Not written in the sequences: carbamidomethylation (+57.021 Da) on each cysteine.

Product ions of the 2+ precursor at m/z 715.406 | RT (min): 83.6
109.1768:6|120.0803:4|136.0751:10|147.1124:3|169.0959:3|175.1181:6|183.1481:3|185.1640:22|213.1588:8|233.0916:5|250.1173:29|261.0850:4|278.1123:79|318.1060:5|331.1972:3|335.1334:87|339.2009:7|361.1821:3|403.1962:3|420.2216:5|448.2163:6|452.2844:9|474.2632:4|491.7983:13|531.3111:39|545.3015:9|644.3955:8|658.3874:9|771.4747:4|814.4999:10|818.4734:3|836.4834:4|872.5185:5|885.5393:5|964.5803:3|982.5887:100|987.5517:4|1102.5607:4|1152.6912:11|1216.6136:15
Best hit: NYGLPAGLLPSTVK
Reliability: 99%
Chemical formula: C66H108N16O19
Bonds covered: 9 of 13
Source protein: Lipid-binding serum glycoprotein N-terminal domain-containing protein (AXG93_2374s1220, A0A176WK58)
Protein's organism: Marchantia polymorpha
Precursor neutral mass: 1428.797 Da
Identified fragments:
y1: 147.11
y5: 531.31
y6: 644.40
y8: 814.50
y9: 885.54
y10: 982.59
y10++: 491.80
y12: 1152.69
y13++: 658.39
b2: 278.11
b3: 335.13
b4: 448.22
y10-H2O: 964.58
b2-NH3: 261.09
b3-NH3: 318.11
a2: 250.12
a4: 420.22
internal-PA: 169.10
internal-GLPA: 339.20
internal-PAGLL: 452.28
imm(Y): 136.08

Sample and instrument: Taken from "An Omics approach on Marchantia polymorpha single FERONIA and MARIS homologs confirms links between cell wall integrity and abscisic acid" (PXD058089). Species sampled: Marchantia polymorpha. Sample details: run type: fraction series; material: thallus with rhizoids; pooled conditions: Tak-1, Tak-2, Mpfer-1, Mpmri-1; extract: strong cation exchange fractionation; fraction: SCX fraction 6. Proteolysis: trypsin. Spectra from Q Exactive Plus, fragmentation method HCD.